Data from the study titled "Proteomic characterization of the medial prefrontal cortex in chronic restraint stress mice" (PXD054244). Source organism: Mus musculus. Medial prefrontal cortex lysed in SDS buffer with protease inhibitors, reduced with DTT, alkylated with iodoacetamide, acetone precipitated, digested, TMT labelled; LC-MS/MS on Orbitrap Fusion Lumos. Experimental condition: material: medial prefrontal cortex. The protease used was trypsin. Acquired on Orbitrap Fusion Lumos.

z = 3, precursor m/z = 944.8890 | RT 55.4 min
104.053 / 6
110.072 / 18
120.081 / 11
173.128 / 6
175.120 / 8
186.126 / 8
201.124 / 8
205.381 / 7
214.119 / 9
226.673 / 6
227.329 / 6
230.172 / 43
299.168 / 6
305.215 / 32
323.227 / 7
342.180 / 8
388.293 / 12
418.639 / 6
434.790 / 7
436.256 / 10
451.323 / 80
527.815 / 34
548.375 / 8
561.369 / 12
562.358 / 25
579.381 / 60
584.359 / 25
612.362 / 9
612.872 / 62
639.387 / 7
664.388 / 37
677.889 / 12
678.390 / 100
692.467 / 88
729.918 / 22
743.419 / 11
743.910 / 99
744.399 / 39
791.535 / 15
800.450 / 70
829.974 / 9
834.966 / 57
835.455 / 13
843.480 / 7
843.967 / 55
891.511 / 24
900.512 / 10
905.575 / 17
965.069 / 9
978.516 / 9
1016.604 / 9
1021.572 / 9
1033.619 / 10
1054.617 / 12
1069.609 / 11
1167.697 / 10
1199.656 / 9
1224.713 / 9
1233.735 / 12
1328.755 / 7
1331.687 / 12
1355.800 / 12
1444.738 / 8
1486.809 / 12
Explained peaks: 451.32: y1 +K[+304.2071], 579.38: y2 +Q, 692.47: y3 +I, 791.54: y4 +V, 905.58: y5 +N, 1033.62: y6 +Q, 1233.74: y8 +SL, 436.26: b1 +[+304.2071]-M, 434.79: b2^2+ +K[+304.2071], 1054.62: b4 +GE, 527.82: b4^2+, 1167.70: b5 +L, 584.36: b5^2+, 1224.71: b6 +G, 612.87: b6^2+, 678.39: b7^2+ +M, 1486.81: b8 +M, 743.91: b8^2+, 800.45: b9^2+ +L, 843.97: b10^2+ +S, 900.51: b11^2+ +L, 1021.57: b13^2+ +QN, 561.37: y2-H2O, 562.36: y2-NH3, 1016.60: y6-NH3, 834.97: b10-H2O^2+, 835.46: b10-NH3^2+, 891.51: b11-H2O^2+, 173.13: internal LS-CO, 186.13: internal NV-CO, 201.12: internal LS, 214.12: internal NV, 342.18: internal QNV, 104.05: immonium M, 305.22: cleaved tag
Ranked matches:
- [+304.2071]-MK[+304.2071]GELGMMLSLQNVIQK[+304.2071]	99%
Monoisotopic mass: 2831.6257 Da; Source protein: Armadillo repeat-containing protein 1 (Armc1, Q9D7A8); Position in protein: 76-92; Species: Mus musculus; Neutral mass: 2831.645 Da